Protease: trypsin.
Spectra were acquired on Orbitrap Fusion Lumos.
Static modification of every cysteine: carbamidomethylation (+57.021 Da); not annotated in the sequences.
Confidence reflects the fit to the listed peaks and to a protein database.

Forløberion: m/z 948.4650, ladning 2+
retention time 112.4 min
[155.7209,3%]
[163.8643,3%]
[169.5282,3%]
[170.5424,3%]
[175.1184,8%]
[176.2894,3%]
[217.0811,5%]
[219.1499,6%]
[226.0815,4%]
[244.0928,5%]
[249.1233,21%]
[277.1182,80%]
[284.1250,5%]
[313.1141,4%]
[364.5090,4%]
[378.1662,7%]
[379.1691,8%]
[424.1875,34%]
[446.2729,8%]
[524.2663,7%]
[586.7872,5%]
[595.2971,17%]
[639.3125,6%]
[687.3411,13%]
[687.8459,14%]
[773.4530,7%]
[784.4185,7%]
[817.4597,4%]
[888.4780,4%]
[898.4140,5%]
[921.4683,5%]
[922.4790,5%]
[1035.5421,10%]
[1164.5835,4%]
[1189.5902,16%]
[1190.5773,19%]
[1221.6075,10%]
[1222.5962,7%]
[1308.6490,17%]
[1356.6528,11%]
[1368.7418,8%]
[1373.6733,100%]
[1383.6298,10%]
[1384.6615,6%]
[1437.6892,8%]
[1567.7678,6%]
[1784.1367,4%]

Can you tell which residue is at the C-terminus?
The residue is arginine (R).

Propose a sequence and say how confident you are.
1) FEFVPSPGNHFIWYR [99%]

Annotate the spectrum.
1373.6733 -> y11+; 277.1182 -> b2+; 424.1875 -> b3+; 249.1233 -> a2+; 595.2971 -> y9++; 1189.5902 -> y9+; 687.8459 -> y11++ 13C; 687.3411 -> y11++; 1356.6528 -> y11-NH3+; 175.1184 -> y1+; 524.2663 -> y3+; 784.4185 -> y5+; 922.4790 -> y6+ 13C; 921.4683 -> y6+; 586.7872 -> y9-NH3++

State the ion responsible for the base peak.
The signal at m/z 1373.6733 corresponds to y11+, namely the last 11 residues (PSPGNHFIWYR), charge 1+.

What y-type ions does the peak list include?
y1, y3, y5, y6, y9 and y11.